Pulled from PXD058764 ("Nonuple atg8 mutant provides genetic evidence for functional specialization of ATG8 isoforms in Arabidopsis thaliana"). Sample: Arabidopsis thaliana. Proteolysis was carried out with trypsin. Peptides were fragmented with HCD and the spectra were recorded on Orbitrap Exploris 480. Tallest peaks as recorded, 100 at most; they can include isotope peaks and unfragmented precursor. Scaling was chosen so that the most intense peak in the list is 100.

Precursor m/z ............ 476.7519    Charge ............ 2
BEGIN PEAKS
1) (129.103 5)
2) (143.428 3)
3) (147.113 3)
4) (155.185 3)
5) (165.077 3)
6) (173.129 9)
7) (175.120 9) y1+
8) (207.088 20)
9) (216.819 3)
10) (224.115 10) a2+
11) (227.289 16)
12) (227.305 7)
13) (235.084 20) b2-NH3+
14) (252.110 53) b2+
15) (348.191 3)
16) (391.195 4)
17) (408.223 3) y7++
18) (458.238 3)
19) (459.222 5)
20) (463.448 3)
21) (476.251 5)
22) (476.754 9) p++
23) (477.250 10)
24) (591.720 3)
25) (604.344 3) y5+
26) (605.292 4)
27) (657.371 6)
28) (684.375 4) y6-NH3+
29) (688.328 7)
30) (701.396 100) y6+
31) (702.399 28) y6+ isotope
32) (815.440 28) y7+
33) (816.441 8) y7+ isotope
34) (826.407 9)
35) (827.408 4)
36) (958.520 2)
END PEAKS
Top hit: HNPTTLNR (confidence 99%)
Mods: none | Source protein: Peptide methionine sulfoxide reductase A2 (MRSA2, Q9LY15) | Taxon: Arabidopsis thaliana | Measured neutral mass: 951.489 Da | Order taken from the database: T4-N7